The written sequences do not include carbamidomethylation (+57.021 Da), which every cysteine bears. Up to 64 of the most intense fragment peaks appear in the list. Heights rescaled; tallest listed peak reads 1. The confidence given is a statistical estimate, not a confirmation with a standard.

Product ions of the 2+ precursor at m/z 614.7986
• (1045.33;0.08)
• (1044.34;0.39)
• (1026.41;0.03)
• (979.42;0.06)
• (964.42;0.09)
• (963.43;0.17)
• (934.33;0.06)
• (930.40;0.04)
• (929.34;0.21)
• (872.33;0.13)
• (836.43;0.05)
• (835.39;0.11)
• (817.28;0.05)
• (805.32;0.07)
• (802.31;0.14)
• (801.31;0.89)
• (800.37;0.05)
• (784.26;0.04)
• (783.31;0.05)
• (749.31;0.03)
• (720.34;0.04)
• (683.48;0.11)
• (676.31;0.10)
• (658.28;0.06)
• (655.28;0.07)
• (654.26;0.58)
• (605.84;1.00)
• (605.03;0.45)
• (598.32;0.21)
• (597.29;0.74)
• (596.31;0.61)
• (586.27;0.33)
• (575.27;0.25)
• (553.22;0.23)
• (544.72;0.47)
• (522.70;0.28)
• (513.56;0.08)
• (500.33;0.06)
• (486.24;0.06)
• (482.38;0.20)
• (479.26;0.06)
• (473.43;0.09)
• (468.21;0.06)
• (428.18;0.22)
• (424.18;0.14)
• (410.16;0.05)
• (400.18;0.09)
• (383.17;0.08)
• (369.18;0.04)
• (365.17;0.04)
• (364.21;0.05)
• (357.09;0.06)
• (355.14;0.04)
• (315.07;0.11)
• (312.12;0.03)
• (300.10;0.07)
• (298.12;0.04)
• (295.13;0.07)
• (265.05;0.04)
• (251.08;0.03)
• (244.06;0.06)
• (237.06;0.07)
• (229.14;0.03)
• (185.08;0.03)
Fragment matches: 295.13 = y(2) +NR(+6) | 424.18 = y(3) +E | 553.22 = y(4) +E | 654.26 = y(5) +T | 801.31 = y(6) +F | 872.33 = y(7) +A | 929.34 = y(8) +G | 1044.34 = y(9) +D | 522.70 = y(9)++ | 185.08 = b(2) +AL | 300.10 = b(3) +D | 357.09 = b(4) +G | 428.18 = b(5) +A | 575.27 = b(6) +F | 676.31 = b(7) +T | 805.32 = b(8) +E | 934.33 = b(9) +E | 783.31 = y(6)-H2O | 1026.41 = y(9)-H2O | 410.16 = b(5)-H2O | 658.28 = b(7)-H2O | 400.18 = a(5) | 605.84 = parent-H2O++ | 655.28 = y(5) isotope | 802.31 = y(6) isotope | 930.40 = y(8) isotope | 1045.33 = y(9) isotope
Putative peptide: ALDGAFTEENR(+6), secure, 99%
Mods: a heavy SILAC label on R11; Molecular formula: C45[13C]6H79N15O20; Theoretical neutral mass: 1227.5827 Da; Bonds covered: 8 of 10; Species: Homo sapiens; Neutral mass: 1227.583 Da; Residues the ladder does not order: A1-L2, N10-R11

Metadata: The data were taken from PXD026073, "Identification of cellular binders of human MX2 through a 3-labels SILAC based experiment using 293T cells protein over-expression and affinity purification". The sample analysed here came from Homo sapiens. Sample details: strain: 293T; material: cell lysate; extract: streptavidin affinity purification. The digest was prepared with trypsin. MS used: LTQ Orbitrap Velos. Fragments were measured at unit resolution, so match them within 0.5 m/z.